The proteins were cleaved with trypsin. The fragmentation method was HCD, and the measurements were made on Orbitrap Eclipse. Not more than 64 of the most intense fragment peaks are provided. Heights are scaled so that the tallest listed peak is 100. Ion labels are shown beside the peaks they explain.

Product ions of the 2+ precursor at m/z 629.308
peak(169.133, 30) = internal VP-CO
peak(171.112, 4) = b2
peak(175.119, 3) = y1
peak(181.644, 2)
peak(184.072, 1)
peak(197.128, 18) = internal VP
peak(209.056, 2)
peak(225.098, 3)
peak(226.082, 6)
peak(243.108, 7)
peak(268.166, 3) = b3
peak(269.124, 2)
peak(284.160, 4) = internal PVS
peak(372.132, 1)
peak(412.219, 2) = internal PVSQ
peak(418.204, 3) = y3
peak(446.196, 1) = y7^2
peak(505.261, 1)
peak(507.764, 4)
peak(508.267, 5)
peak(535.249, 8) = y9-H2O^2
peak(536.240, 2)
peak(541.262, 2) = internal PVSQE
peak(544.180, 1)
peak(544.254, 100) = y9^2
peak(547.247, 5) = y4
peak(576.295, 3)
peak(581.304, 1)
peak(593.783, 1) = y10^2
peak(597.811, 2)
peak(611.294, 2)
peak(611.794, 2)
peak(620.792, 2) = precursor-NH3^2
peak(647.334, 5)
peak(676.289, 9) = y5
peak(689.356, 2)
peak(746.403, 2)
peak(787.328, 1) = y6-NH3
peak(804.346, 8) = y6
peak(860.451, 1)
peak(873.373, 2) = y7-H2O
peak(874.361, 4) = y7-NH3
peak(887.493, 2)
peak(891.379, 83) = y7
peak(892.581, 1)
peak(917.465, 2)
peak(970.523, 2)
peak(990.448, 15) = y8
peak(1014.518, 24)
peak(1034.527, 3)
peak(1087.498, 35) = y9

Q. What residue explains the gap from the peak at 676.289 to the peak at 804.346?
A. The spacing of 128.057 matches glutamine (Q), whose residue mass is 128.059.

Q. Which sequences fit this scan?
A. {"AVPVSQEENER": 0.99}

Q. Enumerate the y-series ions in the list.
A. y1, y3, y4, y5, y6, y7, y8, y9 and y10.

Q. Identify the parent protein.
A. Vacuolar transporter chaperone complex subunit 2 (VTC2, P43585), residues 593 to 603.

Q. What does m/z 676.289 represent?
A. The ion at m/z 676.289 is y5, corresponding to the last 5 residues (EENER), charge 1+.